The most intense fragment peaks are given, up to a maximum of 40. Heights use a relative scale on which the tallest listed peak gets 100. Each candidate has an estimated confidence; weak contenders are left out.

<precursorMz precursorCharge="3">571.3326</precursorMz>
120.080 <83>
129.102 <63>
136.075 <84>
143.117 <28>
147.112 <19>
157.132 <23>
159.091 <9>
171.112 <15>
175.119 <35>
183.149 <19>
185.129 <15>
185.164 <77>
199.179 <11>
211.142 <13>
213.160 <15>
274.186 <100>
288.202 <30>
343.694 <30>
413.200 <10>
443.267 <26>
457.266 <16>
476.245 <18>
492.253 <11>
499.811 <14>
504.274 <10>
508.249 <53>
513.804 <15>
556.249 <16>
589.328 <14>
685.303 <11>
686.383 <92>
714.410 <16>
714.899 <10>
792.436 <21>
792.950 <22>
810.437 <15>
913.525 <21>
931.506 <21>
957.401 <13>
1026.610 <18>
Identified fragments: {"imm(F)": 120.080, "y1": 175.119, "internal LP-CO": 183.149, "internal LP": 211.142, "y2": 274.186, "y6++": 343.694, "internal PISD": 413.200, "b8++": 457.266, "y4": 476.245, "b9++": 513.804, "y5": 589.328, "y6": 686.383, "y12++": 714.410, "b8": 913.525, "b9": 1026.610}
Proposed peptides: {"KGVPRDFILPISDVR": 0.99}
PTMs: none
Theoretical neutral mass: 1710.9781 Da
Precursor mass error: -1.2 ppm
Bonds covered: 7 of 14
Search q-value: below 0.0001
Protein match: Monofunctional C1-tetrahydrofolate synthase, mitochondrial (MTHFD1L, Q6UB35)

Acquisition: The biological source of the sample is Homo sapiens. Sample conditions: strain: HEK293; material: cell lysate; extract: GFP-Trap affinity pull-down. The sample was digested using trypsin. Instrument: Q Exactive HF-X, HCD.